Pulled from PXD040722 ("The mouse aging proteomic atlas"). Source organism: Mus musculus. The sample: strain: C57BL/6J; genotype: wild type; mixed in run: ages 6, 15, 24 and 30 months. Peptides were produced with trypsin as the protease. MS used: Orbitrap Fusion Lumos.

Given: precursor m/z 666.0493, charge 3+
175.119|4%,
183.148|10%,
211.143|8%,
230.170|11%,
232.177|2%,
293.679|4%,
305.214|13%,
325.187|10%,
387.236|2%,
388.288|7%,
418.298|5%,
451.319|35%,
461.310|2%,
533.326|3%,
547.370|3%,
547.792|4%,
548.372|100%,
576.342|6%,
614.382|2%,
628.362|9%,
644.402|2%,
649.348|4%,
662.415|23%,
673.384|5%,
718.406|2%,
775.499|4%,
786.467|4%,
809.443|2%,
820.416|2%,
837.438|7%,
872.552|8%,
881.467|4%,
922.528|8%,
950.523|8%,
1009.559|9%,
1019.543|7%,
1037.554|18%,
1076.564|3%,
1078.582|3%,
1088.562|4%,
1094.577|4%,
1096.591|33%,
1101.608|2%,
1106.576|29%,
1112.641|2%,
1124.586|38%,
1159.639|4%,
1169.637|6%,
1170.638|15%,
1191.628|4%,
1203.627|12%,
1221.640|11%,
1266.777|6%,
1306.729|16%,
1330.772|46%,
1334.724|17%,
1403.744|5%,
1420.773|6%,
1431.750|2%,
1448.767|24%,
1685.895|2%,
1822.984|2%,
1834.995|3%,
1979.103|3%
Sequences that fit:
1) (tmtpro)-RDSSSLSSPLNPK(tmtpro) | 99%
Molecular formula: C73[13C]14H148N20[15N]4O28; Bonds covered: 9 of 12; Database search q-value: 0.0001; Taxon: Mus musculus; Order taken from the database: R1-D2
Marked peaks: 183.148 (internal PL-CO), 211.143 (internal PL), 305.214 (intact tag), 325.187 (internal PLN), 451.319 (y1+), 548.372 (y2+), 576.342 (b2+), 644.402 (y3-H2O+), 662.415 (y3+), 775.499 (y4+), 809.443 (a5+), 820.416 (b5-NH3+), 837.438 (b5+), 872.552 (y5+), 922.528 (a6+), 950.523 (b6+), 1009.559 (a7+), 1019.543 (b7-H2O+), 1037.554 (b7+), 1096.591 (a8+), 1106.576 (b8-H2O+), 1124.586 (b8+), 1203.627 (b9-H2O+), 1221.640 (b9+), 1306.729 (a10+), 1334.724 (b10+), 1420.773 (a11+), 1431.750 (b11-NH3+), 1448.767 (b11+)